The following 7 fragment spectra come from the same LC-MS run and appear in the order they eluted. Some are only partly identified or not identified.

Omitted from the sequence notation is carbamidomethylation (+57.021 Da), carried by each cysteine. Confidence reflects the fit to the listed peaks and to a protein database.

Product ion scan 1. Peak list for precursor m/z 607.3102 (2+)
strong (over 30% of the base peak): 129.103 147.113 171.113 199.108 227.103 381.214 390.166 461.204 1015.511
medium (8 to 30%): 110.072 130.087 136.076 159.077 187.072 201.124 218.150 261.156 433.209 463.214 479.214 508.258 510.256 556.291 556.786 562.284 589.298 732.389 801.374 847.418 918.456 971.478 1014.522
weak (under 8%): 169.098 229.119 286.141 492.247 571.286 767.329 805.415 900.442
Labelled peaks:
  129.103 y1-H2O
  130.087 y1-NH3
  147.113 y1
  171.113 a2
  199.108 b2
  286.141 internal-N[Deamidated]AV
  463.214 y5
  508.258 y11 2+
  556.786 y12 2+
  562.284 y6
  732.389 y8
  847.418 y9
  900.442 y10-H2O
  918.456 y10
  1015.511 y11
Top candidate: TPPAN[Deamidated]AVVGGSDK
Probability: 0.99
Molecular formula: C51H84N14O20 | Theoretical neutral mass: 1212.5986 Da

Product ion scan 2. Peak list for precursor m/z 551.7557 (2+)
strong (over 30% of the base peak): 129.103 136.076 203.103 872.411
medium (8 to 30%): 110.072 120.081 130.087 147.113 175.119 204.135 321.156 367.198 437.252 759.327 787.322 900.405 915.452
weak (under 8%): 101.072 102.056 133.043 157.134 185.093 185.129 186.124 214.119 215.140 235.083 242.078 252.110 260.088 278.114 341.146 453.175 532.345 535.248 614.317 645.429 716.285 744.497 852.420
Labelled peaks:
  102.056 a1
  185.093 y2-H2O
  203.103 y2
  716.285 b6
  759.327 a7
  787.322 b7
  872.411 a8
  900.405 b8
Top candidate: ERDEEGALPS
Probability: 0.50

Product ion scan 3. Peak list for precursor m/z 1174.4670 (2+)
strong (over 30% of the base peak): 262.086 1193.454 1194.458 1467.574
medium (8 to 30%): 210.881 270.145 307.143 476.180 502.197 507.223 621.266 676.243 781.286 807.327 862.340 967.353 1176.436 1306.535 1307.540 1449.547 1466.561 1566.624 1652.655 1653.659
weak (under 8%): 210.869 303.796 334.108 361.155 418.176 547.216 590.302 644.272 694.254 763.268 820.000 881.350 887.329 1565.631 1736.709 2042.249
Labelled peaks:
  262.086 b2
  307.143 y2
  334.108 internal-DAM[Oxidation]
  361.155 b3
  418.176 y3-H2O
  476.180 b4
  507.223 y4
  547.216 b5
  621.266 y5
  676.243 b6-H2O
  694.254 b6
  763.268 b7-H2O
  781.286 b7
  807.327 y7
  862.340 b8-H2O
  967.353 y8
  1176.436 y10-NH3
  1193.454 y10
  1194.458 y10 isotope
  1306.535 y11
  1307.540 y11 isotope
  1449.547 y12-NH3
  1466.561 y12
  1467.574 y12 isotope
  1565.631 y13
  1566.624 y13 isotope
  1652.655 y14
  1653.659 y14 isotope
Top candidate: TCVDAM[Oxidation]SVCLPECGENAECK with an M+2 precursor
Probability: 0.99
Molecular formula: C90H148N26O37S5 | Theoretical neutral mass: 2344.9102 Da

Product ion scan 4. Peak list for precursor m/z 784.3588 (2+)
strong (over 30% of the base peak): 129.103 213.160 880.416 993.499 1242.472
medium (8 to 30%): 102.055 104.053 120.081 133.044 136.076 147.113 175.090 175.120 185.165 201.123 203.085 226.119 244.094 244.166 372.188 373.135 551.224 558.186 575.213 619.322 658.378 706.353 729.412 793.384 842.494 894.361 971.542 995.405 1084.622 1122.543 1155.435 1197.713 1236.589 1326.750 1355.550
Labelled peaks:
  102.055 immonium E
  104.053 immonium M
  120.081 immonium F
  175.090 a2
  175.120 y1
  201.123 internal-IS
  203.085 b2
  244.094 internal-EN
  373.135 internal-ENE
  558.186 b5-NH3
  575.213 b5
  619.322 y5
  706.353 y6
  793.384 y7
  880.416 y8
  993.499 y9
  1122.543 y10
  1236.589 y11
Top candidate: MAENEISSSPFAER
Probability: 0.99
Molecular formula: C65H102N18O25S | Theoretical neutral mass: 1566.6984 Da

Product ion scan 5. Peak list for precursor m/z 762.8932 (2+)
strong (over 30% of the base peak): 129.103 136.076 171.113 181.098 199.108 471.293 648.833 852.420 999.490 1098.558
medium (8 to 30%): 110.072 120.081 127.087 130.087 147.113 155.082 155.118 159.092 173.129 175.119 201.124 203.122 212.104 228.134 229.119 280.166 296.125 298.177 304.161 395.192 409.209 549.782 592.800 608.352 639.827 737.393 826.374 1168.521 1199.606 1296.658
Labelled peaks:
  110.072 immonium H
  120.081 immonium F
  129.103 y1-H2O
  130.087 y1-NH3
  147.113 y1
  171.113 internal-PT-CO
  181.098 internal-PT-H2O
  199.108 internal-PT
  201.124 a2
  212.104 internal-PN
  228.134 internal-NL
  229.119 b2
  298.177 a3
  409.209 b4-H2O
  471.293 y4
  549.782 y9 2+
  608.352 y5
  639.827 y11-H2O 2+
  648.833 y11 2+
  737.393 y6
  852.420 y7
  999.490 y8
  1098.558 y9
  1199.606 y10
  1296.658 y11
Top candidate: LDPTVFDEHPNLK
Probability: 0.99
Molecular formula: C69H105N17O22 | Theoretical neutral mass: 1523.7620 Da

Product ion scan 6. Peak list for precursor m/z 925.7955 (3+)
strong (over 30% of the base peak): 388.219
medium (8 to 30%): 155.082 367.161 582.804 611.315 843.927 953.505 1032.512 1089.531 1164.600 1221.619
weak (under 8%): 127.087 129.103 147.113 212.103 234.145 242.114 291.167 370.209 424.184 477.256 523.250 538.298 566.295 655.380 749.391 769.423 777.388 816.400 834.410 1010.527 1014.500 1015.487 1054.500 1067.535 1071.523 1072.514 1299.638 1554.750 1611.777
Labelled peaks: no assignments
Top candidate: unidentified

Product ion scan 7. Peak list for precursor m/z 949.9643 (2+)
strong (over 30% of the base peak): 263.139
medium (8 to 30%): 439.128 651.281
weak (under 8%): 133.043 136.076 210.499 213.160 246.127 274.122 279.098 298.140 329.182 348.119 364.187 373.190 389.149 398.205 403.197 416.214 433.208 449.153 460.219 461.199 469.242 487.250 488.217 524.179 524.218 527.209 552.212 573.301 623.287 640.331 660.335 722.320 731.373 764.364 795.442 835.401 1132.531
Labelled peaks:
  133.043 immonium C(cam)
  136.076 immonium Y
  213.160 internal-LV
  246.127 internal-CL-CO
  263.139 y2
  274.122 internal-CL
  279.098 b2
  329.182 internal-ASLG
  364.187 y3
  373.190 internal-CLV
  389.149 internal-DCL
  403.197 y4-H2O
  439.128 b3
  460.219 y5-H2O
  488.217 internal-DCLV
  524.218 a4
  552.212 b4
  573.301 y6-H2O
  623.287 a5
  651.281 b5
  660.335 y7-H2O
  731.373 y8-H2O
  764.364 b6
  835.401 b7
  1132.531 b10-H2O
Top candidate: YDCLVIADTVASLGGTPF
Probability: 0.90
Molecular formula: C85H131N19O28S | Theoretical neutral mass: 1897.9132 Da

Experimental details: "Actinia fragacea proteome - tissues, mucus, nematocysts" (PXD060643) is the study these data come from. The analysed material came from Actinia fragacea. Sample details: extract: SDT buffer protein extract, trypsin digest. The digesting enzyme was trypsin. These are HCD spectra acquired on Q Exactive HF.